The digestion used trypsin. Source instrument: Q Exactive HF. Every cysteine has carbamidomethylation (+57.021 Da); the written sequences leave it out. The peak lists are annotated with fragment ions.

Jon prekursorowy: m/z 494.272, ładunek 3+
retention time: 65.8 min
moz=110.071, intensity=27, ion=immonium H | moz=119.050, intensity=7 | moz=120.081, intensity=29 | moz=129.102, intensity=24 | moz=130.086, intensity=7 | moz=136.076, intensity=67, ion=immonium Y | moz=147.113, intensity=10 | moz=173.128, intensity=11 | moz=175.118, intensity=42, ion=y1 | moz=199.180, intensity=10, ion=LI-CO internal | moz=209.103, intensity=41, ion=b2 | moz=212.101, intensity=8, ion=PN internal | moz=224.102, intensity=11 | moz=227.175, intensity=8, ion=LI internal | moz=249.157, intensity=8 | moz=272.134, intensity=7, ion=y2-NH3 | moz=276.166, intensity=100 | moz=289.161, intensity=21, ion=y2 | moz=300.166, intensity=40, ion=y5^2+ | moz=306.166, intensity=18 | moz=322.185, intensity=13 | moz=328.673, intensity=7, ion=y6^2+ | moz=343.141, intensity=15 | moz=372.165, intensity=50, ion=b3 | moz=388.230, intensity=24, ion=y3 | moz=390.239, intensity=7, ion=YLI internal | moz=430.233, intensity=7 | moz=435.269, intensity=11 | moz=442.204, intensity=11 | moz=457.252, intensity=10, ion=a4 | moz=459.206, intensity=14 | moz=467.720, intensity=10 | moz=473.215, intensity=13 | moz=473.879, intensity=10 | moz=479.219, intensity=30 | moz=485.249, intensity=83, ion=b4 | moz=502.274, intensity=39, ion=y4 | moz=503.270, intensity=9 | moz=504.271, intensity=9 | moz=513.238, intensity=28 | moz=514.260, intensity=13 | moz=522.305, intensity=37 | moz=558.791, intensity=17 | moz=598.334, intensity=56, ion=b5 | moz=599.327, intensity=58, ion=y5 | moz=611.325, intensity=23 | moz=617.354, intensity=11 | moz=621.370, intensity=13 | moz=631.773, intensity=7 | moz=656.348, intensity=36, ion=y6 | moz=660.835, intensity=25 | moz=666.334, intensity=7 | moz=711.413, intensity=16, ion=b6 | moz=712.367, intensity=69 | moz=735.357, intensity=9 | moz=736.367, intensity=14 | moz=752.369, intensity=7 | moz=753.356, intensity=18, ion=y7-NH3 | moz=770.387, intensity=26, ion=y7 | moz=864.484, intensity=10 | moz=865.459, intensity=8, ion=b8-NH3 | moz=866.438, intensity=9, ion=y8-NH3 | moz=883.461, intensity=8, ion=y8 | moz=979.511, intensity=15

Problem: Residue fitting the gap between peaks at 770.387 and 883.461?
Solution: The peaks are 113.074 apart, matching leucine or isoleucine (L/I) with residue mass 113.084.

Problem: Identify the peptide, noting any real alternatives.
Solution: AHYLILNGPNVNR
Probability: 0.99

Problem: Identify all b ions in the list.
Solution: b2, b3, b4, b5 and b6.

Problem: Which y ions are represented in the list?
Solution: y1, y2, y3, y4, y5, y6, y7 and y8.